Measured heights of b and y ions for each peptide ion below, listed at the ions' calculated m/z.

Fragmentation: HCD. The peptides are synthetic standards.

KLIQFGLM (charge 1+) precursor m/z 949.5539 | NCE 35
150.058 25 y1+
242.186 48 b2+
263.142 48 y2+
320.164 15 y3+
355.270 100 b3+
467.232 54 y4+
483.329 58 b4+
595.291 38 y5+
630.397 62 b5+
687.419 50 b6+
708.375 8 y6+
800.503 73 b7+

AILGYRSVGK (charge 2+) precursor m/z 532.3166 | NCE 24
147.113 8 y1+
185.128 55 b2+
204.134 13 y2+
298.213 11 b3+
303.203 1 y3+
355.234 3 b4+
383.714 8 y7++
390.235 2 y4+
440.256 100 y8++
496.798 16 y9++
546.336 6 y5+
674.398 2 b6+
709.399 10 y6+
761.430 2 b7+
766.421 65 y7+
860.499 15 b8+
879.505 81 y8+
917.520 10 b9+

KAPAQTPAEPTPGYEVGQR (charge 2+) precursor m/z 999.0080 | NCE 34
175.119 9 y1+
200.139 4 b2+
303.178 2 y2+
360.199 8 y3+
368.229 2 b4+
459.267 16 y4+
496.288 4 b5+
588.310 5 y5+
597.336 11 b6+
700.844 8 y13++
751.373 5 y6+
765.425 2 b8+
808.395 4 y7+
894.468 7 b9+
899.442 14 y17++
905.448 34 y8+
934.961 3 y18++
1006.495 4 y9+
1092.568 2 b11+
1103.548 100 y10+
1232.591 10 y11+
1303.628 8 y12+
1400.680 66 y13+
1501.728 7 y14+

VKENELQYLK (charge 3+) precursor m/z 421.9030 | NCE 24
147.113 23 y1+
212.134 1 y3++
228.171 4 b2+
260.197 14 y2+
276.163 4 y4++
300.653 16 b5++
332.705 7 y5++
357.195 7 b6++
423.260 49 y3+
471.256 6 b4+
551.319 100 y4+
582.817 52 y9++
600.299 71 b5+
664.403 26 y5+
713.383 11 b6+
793.445 2 y6+
841.441 4 b7+
907.488 1 y7+
1004.505 3 b8+

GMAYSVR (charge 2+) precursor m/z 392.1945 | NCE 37
175.119 63 y1+
189.069 38 b2+
260.106 3 b3+
274.187 9 y2+
361.219 42 y3+
524.283 47 y4+
595.320 100 y5+

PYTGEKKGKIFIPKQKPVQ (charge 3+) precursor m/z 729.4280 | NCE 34
147.076 43 y1+
246.145 9 y2+
261.123 48 b2+
343.198 48 y3+
362.171 14 b3+
364.227 3 y6++
412.753 32 y7++
419.193 4 b4+
469.295 3 y8++
471.293 27 y4+
495.274 10 b9++
548.235 9 b5+
551.816 14 b10++
599.351 14 y5+
625.351 17 b11++
676.330 8 b6+
681.893 22 b12++
691.930 3 y12++
727.446 12 y6+
730.419 2 b13++
755.977 2 y13++
804.425 9 b7+
820.025 2 y14++
824.499 100 y7+
858.496 3 b15++
861.446 3 b8+
913.057 4 y16++
922.543 3 b16++
937.583 9 y8+
963.580 9 y17++
1020.604 2 b18++
1045.112 4 y18++
1084.651 14 y9+
1197.735 3 y10+
1249.694 5 b11+
1362.778 10 b12+
1382.852 3 y12+

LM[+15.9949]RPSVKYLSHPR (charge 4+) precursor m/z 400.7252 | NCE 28
136.589 3 y2++
175.119 20 y1+
205.119 6 y3++
209.118 2 b3++
248.635 5 y4++
257.644 4 b4++
258.142 24 y6+++
261.127 2 b2+
272.172 83 y2+
300.840 3 y7+++
301.160 3 b5++
305.177 5 y5++
333.863 2 y8+++
386.709 36 y6++
395.224 14 y10+++
409.231 24 y3+
414.742 1 b7++
417.228 5 b3+
443.576 3 b11+++
447.258 18 y11+++
450.756 51 y7++
496.263 100 y4+
500.290 6 y8++
543.806 24 y9++
552.815 2 b9++
592.333 5 y10++
596.331 5 b10++
601.313 7 b5+
609.347 30 y5+
664.861 1 b11++
700.381 6 b6+
772.410 24 y6+
828.476 1 b7+
900.505 2 y7+

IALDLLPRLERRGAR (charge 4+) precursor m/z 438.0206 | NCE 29
175.119 2 y1+
185.128 9 b2+
308.194 4 y5++
446.281 16 y11+++
484.623 12 y12+++
522.318 73 y13+++
526.324 3 b5+
545.997 100 y14+++
555.834 1 y9++
726.431 1 y12++

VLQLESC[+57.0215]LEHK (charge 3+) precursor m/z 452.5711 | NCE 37
147.113 26 y1+
207.111 11 y3++
213.160 28 b2+
284.172 100 y2+
341.218 13 b3+
343.668 8 y5++
387.184 11 y6++
413.214 29 y3+
526.298 30 y4+
686.329 25 y5+
773.361 68 y6+
902.404 46 y7+
1015.488 29 y8+

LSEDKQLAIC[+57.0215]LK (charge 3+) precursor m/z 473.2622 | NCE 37
147.113 37 y1+
201.123 16 b2+
260.197 41 y2+
330.166 2 b3+
420.228 100 y3+
443.237 2 b8++
445.193 5 b4+
487.297 7 y8++
533.312 51 y4+
544.810 5 y9++
573.288 6 b5+
604.349 68 y5+
652.848 10 y11++
701.346 23 b6+
717.433 54 y6+
814.430 2 b7+
845.491 24 y7+
885.468 8 b8+
973.586 5 y8+
1088.613 6 y9+

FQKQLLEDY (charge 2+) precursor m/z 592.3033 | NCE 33
182.081 100 y1+
276.134 37 b2+
297.108 75 y2+
323.190 3 b5++
379.732 2 b6++
404.229 8 b3+
426.151 6 y3+
444.253 2 b7++
501.766 4 b8++
532.288 32 b4+
539.235 3 y4+
645.372 32 b5+
652.319 2 y5+
758.456 16 b6+
780.377 1 y6+
887.499 8 b7+
908.472 37 y7+
1002.525 9 b8+
1036.531 3 y8+

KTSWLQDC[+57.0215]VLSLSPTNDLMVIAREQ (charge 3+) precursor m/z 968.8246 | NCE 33
147.076 38 y1+
159.095 11 b3++
230.150 7 b2+
432.220 26 y3+
503.261 73 b4+
510.234 8 b8++
559.769 9 b9++
616.345 100 b5+
659.827 14 b11++
693.856 46 y12++
715.410 62 y6+
737.372 9 y13++
744.404 15 b6+
759.885 8 b13++
846.450 86 y7+
859.431 14 b7+
959.534 44 y8+
1019.461 20 b8+
1074.561 13 y9+
1118.530 37 b9+
1188.604 24 y10+
1231.614 22 b10+
1289.652 14 y11+
1318.646 12 b11+
1386.705 67 y12+
1388.686 13 y24++
1473.737 18 y13+